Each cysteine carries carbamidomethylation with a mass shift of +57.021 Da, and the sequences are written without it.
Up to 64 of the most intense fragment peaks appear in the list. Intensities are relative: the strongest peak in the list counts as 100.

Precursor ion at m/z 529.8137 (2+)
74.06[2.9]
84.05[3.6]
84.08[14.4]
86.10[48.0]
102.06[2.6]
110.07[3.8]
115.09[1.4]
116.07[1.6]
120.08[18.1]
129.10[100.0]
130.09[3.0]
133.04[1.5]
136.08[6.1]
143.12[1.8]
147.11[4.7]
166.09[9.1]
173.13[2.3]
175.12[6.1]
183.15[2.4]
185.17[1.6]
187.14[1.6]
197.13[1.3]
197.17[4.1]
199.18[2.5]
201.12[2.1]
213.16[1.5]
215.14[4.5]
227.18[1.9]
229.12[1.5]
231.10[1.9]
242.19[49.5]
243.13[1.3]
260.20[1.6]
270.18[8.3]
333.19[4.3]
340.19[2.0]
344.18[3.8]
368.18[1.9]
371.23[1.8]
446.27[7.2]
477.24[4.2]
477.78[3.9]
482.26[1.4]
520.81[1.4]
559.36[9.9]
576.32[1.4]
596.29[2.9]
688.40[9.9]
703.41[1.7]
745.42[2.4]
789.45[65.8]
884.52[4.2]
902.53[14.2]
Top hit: LEKEIASLR (prob. 0.99)
Elemental formula: C46H83N13O15
Monoisotopic mass: 1057.6132 Da
Error: -0.3 ppm
Share of listed intensity explained: 25%
Cleavages seen: 5 of 8
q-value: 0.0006
Protein: THAP domain-containing protein 2 (Thap2, Q9D305)
Residues: 140-148
Protein's organism: Mus musculus
Precursor neutral mass: 1057.613 Da
Order not shown by the fragments: L1-E2, A6-L8
Fragment matches: 86.10: Imm-L/I, 84.08: Imm-K-NH3, 559.36: y5, 688.40: y6, 446.27: y4, 175.12: y1, 215.14: a2, 884.52: b8, 84.05: Imm-E-H2O, 102.06: Imm-E, 371.23: b3, 520.81: precursor-H2O^2, 482.26: b4-H2O, 243.13: b2

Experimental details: Species: Mus musculus. Recorded for this sample: strain: NOD; material: pancreatic islets. The proteins had been digested by trypsin. The peptides were measured on timsTOF. The peak lists were processed by MaxQuant, which moves fragments of known charge to their 1+ m/z.